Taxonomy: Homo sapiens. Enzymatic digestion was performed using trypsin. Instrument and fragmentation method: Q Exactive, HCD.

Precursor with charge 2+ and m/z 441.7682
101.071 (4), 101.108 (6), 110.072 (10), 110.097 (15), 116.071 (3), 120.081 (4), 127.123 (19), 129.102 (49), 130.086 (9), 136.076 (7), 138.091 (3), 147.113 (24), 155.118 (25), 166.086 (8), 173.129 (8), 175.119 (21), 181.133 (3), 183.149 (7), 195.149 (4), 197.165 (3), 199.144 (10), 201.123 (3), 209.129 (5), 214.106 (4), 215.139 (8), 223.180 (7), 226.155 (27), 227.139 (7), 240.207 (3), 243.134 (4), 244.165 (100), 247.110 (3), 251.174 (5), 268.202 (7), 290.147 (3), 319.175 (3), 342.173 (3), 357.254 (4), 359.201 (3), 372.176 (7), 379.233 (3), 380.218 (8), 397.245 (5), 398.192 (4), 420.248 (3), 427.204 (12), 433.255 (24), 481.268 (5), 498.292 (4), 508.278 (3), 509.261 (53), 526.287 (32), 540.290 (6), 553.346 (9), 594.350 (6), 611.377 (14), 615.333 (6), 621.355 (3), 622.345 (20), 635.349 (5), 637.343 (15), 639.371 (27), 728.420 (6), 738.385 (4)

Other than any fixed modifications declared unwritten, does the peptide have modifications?
Yes, the peptide is modified: an acetaldehyde adduct on the N-terminus.

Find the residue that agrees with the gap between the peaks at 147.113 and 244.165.
The residue matching the gap of 97.052 is proline (P), residue mass 97.053.

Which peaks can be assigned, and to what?
101.11  immonium K
127.12  a1
129.10  y1-H2O
130.09  y1-NH3
147.11  y1
155.12  b1
215.14  LE-CO internal
226.16  y2-H2O
227.14  y2-NH3
240.21  a2
243.13  LE internal
244.17  y2
251.17  b2-NH3
268.20  b2
357.25  y3
372.18  LEE internal
379.23  b3-H2O
380.22  b3-NH3
397.25  b3
433.26  parent-NH3++
498.29  a4
508.28  b4-H2O
509.26  b4-NH3
526.29  b4
611.38  a5
615.33  y5
621.36  b5-H2O
622.35  b5-NH3
639.37  b5
728.42  y6

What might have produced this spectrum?
(+26)-KLEEIPK (0.90)

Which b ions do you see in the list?
b1, b2, b3, b4 and b5.

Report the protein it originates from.
26S proteasome non-ATPase regulatory subunit 12 (PSMD12, O00232), residues 295 to 301.

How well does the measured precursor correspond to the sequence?
The error is -0.4 ppm, given a calculated m/z of 441.7684.

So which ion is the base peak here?
At m/z 244.165 the ion is y2, which denotes the last 2 residues (PK), charge 1+.